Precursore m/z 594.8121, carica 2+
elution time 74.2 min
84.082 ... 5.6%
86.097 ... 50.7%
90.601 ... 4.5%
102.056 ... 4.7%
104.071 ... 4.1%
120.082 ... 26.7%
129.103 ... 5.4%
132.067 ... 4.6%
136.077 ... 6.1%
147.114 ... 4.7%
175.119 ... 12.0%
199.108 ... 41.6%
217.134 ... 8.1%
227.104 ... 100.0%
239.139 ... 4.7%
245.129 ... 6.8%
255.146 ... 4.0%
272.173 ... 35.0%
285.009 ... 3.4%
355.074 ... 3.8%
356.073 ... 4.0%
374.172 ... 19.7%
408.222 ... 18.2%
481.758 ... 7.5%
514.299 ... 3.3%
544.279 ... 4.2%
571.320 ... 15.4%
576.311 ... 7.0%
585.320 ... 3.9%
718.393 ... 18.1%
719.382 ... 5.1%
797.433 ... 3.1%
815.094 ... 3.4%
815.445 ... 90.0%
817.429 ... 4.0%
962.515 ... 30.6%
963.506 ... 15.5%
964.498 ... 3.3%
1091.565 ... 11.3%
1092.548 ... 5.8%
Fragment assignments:
86.097  imm(L/I)
102.056  imm(E)
120.082  imm(F)
175.119  y1
199.108  a2
217.134  int. FP-CO
227.104  b2
245.129  int. FP
255.146  y2-NH3
272.173  y2
374.172  b3
408.222  y7^2
481.758  y8^2
514.299  y4
544.279  int. PFGLE
571.320  y5
718.393  y6
797.433  y7-H2O
815.445  y7
962.515  y8
1091.565  y9
Best match: PEFPFGLEPR
Est. probability: 0.99
Modified residues: none; Calculated monoisotopic mass: 1187.5975 Da; Error: +10.2 ppm; Share of listed intensity explained: 84%; Backbone bonds with an ion: 8 of 9; Source protein: Betaine--homocysteine S-methyltransferase 1 (BHMT, Q93088); Residues: 265-274; Species: Homo sapiens

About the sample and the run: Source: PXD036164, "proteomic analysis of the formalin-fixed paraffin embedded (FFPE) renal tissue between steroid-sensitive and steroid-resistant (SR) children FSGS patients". The sample derives from Homo sapiens. Recorded for this sample: material: kidney biopsy, formalin-fixed paraffin-embedded; clinical group: focal segmental glomerulosclerosis (children). Protease: trypsin. Data were collected with HCD fragmentation on Q Exactive HF.